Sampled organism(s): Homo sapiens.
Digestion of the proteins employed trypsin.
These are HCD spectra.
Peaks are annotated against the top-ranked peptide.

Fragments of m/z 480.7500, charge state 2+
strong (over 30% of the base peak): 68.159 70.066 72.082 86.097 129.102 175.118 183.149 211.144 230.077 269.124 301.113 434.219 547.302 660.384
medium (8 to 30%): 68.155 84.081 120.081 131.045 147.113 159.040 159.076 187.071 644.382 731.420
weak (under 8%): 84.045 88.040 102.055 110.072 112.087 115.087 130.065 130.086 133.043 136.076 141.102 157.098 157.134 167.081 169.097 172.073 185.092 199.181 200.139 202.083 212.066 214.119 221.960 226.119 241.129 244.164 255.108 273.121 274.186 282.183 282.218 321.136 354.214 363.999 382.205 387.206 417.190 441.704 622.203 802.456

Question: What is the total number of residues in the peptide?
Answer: The peptide has 8 residues.

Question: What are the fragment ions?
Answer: 175.12 y1+ +R, 274.19 y2+ +V, 434.22 y3+ +C(cam), 547.30 y4+ +L, 660.38 y5+ +L, 731.42 y6+ +A, 802.46 y7+ +A, 159.04 b1+ +(carb)-D, 230.08 b2+ +A, 301.11 b3+ +A, 417.19 y3-NH3+, 212.07 b2-H2O+, 131.05 a1+, 202.08 a2+, 273.12 a3+, 387.21 internal LLC(cam), 72.08 Imm-V, 86.10 Imm-L/I, 88.04 Imm-D, 112.09 Imm-R-NH3, 133.04 Imm-C(cam)

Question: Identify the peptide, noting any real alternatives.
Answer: (carb)-DAALLC(cam)VR (secure, 99%)

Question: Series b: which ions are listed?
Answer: b1, b2 and b3.

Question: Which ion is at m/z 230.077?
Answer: Ion: b2+. m/z: 230.077. Corresponds to the first 2 residues (DA), charge 1+.

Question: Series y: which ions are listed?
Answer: y1, y2, y3, y4, y5, y6 and y7.

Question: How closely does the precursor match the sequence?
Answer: Using the theoretical m/z of 480.7502, one obtains an error of -0.4 ppm.